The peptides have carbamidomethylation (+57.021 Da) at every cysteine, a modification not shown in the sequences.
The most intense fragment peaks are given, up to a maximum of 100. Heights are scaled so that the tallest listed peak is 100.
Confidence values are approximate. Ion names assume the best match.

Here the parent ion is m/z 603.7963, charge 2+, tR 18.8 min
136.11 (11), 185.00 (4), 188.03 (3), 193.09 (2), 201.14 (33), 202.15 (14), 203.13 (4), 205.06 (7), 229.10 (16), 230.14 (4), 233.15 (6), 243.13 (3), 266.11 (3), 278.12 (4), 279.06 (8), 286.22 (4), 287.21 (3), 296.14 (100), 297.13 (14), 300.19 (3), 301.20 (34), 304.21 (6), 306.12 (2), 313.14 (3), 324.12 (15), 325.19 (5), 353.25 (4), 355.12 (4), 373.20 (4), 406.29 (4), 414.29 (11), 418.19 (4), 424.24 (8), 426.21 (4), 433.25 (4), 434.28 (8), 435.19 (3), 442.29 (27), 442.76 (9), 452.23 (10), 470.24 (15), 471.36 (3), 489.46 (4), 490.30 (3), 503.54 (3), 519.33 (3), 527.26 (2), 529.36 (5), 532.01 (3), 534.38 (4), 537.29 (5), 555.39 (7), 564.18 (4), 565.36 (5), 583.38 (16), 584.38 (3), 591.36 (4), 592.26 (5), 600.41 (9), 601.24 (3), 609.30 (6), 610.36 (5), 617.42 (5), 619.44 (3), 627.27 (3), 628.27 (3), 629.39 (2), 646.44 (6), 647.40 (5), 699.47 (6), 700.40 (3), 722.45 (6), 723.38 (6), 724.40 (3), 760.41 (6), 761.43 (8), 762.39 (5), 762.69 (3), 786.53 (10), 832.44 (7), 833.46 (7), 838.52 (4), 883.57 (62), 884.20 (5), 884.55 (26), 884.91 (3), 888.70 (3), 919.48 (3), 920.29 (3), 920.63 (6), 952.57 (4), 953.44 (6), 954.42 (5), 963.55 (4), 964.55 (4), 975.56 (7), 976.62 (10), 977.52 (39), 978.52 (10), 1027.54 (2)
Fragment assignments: immonium Y (136.11); a(2) (296.14); y(3) (301.20); b(2)-H2O (306.12); b(2) (324.12); y(4) (414.29); y(9)²⁺ (442.29); y(5) (529.36); y(6)-NH3 (583.38); y(6)-NH3 M+1 (584.38); y(6) (600.41); y(6) M+1 (601.24); y(7) (699.47); y(7) M+1 (700.40); y(8) (786.53); y(9) (883.57)
First choice: CYPSVADIPGK - firm, 99%
PTMs: only the fixed ones | Mass error: +2.5 ppm | Bonds covered: 7 of 10 | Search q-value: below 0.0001 | Species: Nitrosopumilus maritimus | Neutral mass: 1205.578 Da | Residues the ladder does not order: C1-Y2, P9-K11

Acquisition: Source species: Nitrosopumilus maritimus SCM1. Experimental condition: strain: SCM1; material: whole cells; medium: trace metal clean medium with 1 mM ammonia. Proteins were subjected to digestion with trypsin. For these measurements the instrument was Orbitrap Fusion. Fragment m/z values are accurate only to about 0.5.